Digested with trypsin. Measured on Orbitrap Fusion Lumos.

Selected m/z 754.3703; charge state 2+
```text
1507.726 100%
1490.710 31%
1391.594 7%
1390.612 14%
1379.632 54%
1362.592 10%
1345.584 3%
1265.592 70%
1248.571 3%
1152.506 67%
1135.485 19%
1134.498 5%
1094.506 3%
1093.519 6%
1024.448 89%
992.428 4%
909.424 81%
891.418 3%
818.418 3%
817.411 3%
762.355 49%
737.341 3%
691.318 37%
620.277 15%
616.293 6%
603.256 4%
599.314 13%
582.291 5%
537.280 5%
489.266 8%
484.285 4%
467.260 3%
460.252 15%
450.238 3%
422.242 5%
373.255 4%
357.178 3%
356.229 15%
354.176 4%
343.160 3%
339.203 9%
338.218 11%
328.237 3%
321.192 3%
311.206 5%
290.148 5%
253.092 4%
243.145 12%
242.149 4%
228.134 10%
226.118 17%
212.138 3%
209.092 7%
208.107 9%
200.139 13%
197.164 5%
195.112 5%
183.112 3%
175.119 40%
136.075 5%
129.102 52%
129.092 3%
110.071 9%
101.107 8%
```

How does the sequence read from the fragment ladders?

Precursor (2+) at m/z 754.3703: neutral mass 1506.726 Da.

y series, C-terminal residue first, counted from water plus a proton (19.018):
y1 175.119: +156.101 = R
y2 290.148: +115.029 = D
y4 460.252: +170.104 = a gap that fits A + V, or G + L/I (order open)
y5 620.277: +160.025 = C(+57.02)
y6 691.318: +71.041 = A
y7 762.355: +71.037 = A
y8 909.424: +147.069 = F
y9 1024.448: +115.024 = D
y10 1152.506: +128.058 = Q
y11 1265.592: +113.086 = L/I
y12 1379.632: +114.040 = N
Interval from the last y ion to the full peptide (MH+): 128.10 = K

b series, N-terminal residue first, counted from a proton (1.007):
b2 243.145: +242.138 = a gap that fits E + L/I, or K + N (order open)
b3 356.229: +113.084 = L/I
b4 484.285: +128.056 = Q
b5 599.314: +115.029 = D
b7 817.411: +218.097 = a gap that fits A + F (order open)

Putting the steps together: KNLQDFAAC(+57.02){170.104}DR. This is not a full sequence. Mass does not tell L from I, so L stands for either.

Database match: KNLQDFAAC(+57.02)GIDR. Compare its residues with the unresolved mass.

170.104 Da is GI, whose residues add up to 170.106.
Calculated mass 1506.725 Da; observed 1506.726 Da.

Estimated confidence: confident, 99%
Marked peaks:
101.11 → a1
175.12 → y1
200.14 → internal-NL-CO
226.12 → b2-NH3
228.13 → internal-NL
242.15 → internal-LQ
243.15 → b2
290.15 → y2
328.24 → a3
338.22 → b3-H2O
339.20 → b3-NH3
356.23 → b3
357.18 → internal-LQD
460.25 → y4
467.26 → b4-NH3
484.29 → b4
582.29 → b5-NH3
599.31 → b5
603.26 → y5-NH3
620.28 → y5
691.32 → y6
762.36 → y7
817.41 → b7
818.42 → b7 isotope
891.42 → y8-H2O
909.42 → y8
1024.45 → y9
1134.50 → y10-H2O
1135.49 → y10-NH3
1152.51 → y10
1248.57 → y11-NH3
1265.59 → y11
1379.63 → y12
1507.73 → parent